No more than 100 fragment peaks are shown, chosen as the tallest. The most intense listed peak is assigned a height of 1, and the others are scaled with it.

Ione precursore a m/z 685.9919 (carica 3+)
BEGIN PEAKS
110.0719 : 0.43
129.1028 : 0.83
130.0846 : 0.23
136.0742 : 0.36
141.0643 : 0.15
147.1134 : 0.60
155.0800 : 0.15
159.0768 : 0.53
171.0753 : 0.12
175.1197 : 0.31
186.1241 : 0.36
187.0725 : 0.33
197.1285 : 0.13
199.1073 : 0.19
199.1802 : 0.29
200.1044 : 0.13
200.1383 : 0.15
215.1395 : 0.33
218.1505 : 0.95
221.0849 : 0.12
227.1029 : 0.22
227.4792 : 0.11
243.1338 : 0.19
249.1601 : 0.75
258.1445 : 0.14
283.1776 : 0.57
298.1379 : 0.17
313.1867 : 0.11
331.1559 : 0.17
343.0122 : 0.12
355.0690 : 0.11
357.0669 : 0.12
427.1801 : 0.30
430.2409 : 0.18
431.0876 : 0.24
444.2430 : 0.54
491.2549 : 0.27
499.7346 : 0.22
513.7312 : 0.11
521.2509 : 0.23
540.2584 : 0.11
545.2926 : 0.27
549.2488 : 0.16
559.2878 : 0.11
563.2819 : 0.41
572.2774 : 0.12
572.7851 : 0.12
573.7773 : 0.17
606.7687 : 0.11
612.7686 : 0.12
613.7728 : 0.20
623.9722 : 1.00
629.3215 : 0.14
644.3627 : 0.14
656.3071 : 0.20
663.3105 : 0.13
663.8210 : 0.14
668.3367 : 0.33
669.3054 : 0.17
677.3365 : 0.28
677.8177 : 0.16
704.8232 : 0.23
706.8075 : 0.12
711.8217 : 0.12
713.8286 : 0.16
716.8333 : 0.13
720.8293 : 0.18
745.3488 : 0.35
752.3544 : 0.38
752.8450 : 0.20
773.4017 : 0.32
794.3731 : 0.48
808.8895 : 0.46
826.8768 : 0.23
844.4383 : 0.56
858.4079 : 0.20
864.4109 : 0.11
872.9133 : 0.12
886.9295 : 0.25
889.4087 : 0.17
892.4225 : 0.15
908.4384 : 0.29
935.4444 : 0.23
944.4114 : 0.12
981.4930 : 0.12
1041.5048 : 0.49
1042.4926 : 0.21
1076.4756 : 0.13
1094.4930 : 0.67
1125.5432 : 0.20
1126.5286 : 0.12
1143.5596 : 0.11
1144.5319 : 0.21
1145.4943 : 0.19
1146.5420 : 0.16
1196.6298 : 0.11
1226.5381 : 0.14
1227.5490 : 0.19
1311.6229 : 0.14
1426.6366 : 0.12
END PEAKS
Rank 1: GEPGKFEAN[+0.9840]GSHAEVTPEAK
How sure: very high, 98%
Lower-ranked matches: none
Modified residues: deamidation on N9 | Bond coverage: 15 of 19 | Organism: Bos taurus | Observed mass: 2054.954 Da | Residues whose order the peaks leave open: G1-E2, A8-N9, G10-S11, P17-E18
Fragment assignments: 110.0719 imm H | 129.1028 y1-18 | 130.0846 y1-17 | 147.1134 y1 | 159.0768 a2 | 187.0725 b2 | 200.1383 y2-18 | 218.1505 y2 | 283.1776 PGK internal | 298.1379 PEA internal | 444.2430 y4 | 491.2549 y9(2+) | 545.2926 y5 | 559.2878 PGKFE internal | 563.2819 y11(2+) | 606.7687 b12(2+) | 623.9722 y18(3+) | 644.3627 y6 | 656.3071 y13(2+) | 706.8075 b14(2+) | 711.8217 y14-18(2+) | 720.8293 y14(2+) | 745.3488 b7 | 773.4017 y7 | 794.3731 y15(2+) | 844.4383 y8 | 858.4079 y16(2+) | 886.9295 y17(2+) | 935.4444 y18(2+) | 981.4930 y9 | 1125.5432 y11 | 1311.6229 y13

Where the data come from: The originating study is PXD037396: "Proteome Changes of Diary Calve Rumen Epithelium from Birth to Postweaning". The analysed material came from Bos taurus. Experimental condition: strain: Holstein; material: rumen epithelium. Protein digestion was performed with trypsin. Mass spectrometer: Q Exactive HF. Fragmentation method: HCD.